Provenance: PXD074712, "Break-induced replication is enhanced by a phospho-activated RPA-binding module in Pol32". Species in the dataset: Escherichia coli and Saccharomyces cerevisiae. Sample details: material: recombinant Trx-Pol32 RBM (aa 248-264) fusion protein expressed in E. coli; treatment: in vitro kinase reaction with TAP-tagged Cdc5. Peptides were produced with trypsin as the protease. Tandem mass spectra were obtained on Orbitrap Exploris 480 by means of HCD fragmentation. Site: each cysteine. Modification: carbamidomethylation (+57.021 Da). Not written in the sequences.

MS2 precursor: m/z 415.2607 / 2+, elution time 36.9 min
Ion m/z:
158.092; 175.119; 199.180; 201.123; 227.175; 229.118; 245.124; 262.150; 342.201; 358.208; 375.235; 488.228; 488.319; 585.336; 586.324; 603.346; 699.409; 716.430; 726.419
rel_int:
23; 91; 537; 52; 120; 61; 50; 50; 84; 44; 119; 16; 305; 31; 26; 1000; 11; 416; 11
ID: LLDISLR, 0.50; IIDISLR, 0.50
Marked peaks (best match): 603.346 is y5, 199.180 is a2, 716.430 is y6, 488.319 is y4, 227.175 is b2, 375.235 is y3, 175.119 is y1, 342.201 is b3, 229.118 is internal-LD, 201.123 is internal-IS, 358.208 is y3-NH3, 585.336 is y5-H2O, 586.324 is y5-NH3, 158.092 is y1-NH3, 699.409 is y6-NH3